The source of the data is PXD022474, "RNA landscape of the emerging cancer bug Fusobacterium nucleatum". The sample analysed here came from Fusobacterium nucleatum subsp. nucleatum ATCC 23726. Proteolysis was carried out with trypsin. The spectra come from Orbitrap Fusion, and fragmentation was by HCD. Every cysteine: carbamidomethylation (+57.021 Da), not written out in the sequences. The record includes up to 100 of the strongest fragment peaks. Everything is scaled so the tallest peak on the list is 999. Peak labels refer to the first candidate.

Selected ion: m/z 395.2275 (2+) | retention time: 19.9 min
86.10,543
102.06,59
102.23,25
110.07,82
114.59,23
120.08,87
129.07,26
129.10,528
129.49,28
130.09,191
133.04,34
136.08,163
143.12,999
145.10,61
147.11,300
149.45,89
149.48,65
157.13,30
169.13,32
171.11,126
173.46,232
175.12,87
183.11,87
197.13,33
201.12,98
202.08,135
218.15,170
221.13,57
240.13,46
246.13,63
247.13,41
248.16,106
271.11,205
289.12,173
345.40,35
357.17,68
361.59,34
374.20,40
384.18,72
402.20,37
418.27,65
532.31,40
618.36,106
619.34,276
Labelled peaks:
mz,ion
147.11,y1
218.15,y2
418.27,y4
532.31,y5
619.34,y6
171.11,b2
129.10,y1-H2O
130.09,y1-NH3
201.12,y2-NH3
240.13,b3-H2O
143.12,a2
202.08,internal SN
271.11,internal SNS-H2O
289.12,internal SNS
402.20,internal ISNS
86.10,imm L/I
Leading candidate: GISNSLAK
Estimated confidence: probable
Modifications: none | Theoretical neutral mass: 788.4392 Da | Precursor mass error: +1.6 ppm | Backbone bonds with an ion: 5 of 7 | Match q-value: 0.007 | Organism: Fusobacterium nucleatum | Neutral mass: 788.440 Da